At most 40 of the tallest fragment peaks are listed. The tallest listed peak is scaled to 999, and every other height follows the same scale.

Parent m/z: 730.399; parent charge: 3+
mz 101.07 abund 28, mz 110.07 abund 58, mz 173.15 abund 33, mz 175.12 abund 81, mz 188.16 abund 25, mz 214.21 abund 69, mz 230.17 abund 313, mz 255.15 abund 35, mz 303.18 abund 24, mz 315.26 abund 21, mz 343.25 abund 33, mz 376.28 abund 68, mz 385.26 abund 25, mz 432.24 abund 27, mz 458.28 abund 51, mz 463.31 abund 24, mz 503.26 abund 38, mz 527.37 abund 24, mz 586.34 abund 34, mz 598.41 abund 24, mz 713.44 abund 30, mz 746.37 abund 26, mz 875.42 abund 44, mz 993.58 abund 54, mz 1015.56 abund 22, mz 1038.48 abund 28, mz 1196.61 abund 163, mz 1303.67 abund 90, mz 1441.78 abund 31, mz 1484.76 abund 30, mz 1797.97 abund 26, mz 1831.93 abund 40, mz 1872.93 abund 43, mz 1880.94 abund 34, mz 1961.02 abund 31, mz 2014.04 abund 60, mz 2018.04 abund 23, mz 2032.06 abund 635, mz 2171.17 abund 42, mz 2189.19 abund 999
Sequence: (+229.16)-YAGK(+229.16)DGYNYTLSK(+229.16), carrying a sodium ion in place of a proton (+21.982 Da) at an undetermined site, 40%
Observed mass: 2188.175 Da
Assigned peaks:
mz 101.07 abund 28 <?>, mz 110.07 abund 58 <?>, mz 173.15 abund 33 <?>, mz 175.12 abund 81 <?>, mz 188.16 abund 25 <?>, mz 214.21 abund 69 <?>, mz 230.17 abund 313 <tag ion>, mz 255.15 abund 35 <?>, mz 303.18 abund 24 <?>, mz 315.26 abund 21 <?>, mz 343.25 abund 33 <?>, mz 376.28 abund 68 <y1+>, mz 385.26 abund 25 <?>, mz 432.24 abund 27 <?>, mz 458.28 abund 51 <?>, mz 463.31 abund 24 <y2+>, mz 503.26 abund 38 <?>, mz 527.37 abund 24 <?>, mz 586.34 abund 34 <?>, mz 598.41 abund 24 <?>, mz 713.44 abund 30 <?>, mz 746.37 abund 26 <?>, mz 875.42 abund 44 <?>, mz 993.58 abund 54 <?>, mz 1015.56 abund 22 <b5+>, mz 1038.48 abund 28 <?>, mz 1196.61 abund 163 <?>, mz 1303.67 abund 90 <?>, mz 1441.78 abund 31 <?>, mz 1484.76 abund 30 <?>, mz 1797.97 abund 26 <?>, mz 1831.93 abund 40 <?>, mz 1872.93 abund 43 <?>, mz 1880.94 abund 34 <?>, mz 1961.02 abund 31 <?>, mz 2014.04 abund 60 <?>, mz 2018.04 abund 23 <?>, mz 2032.06 abund 635 <?>, mz 2171.17 abund 42 <?>, mz 2189.19 abund 999 <parent+>

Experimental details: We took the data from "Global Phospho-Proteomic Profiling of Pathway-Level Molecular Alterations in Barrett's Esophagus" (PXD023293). The sample was obtained from Homo sapiens. Experimental condition: material: esophageal biopsy; multiplexed: Barrett's esophagus, paired adjacent normal and non-Barrett's control biopsies. Digestion: trypsin. The data come from Q Exactive HF-X. Charge deconvolution was applied to those fragments whose charge was readable.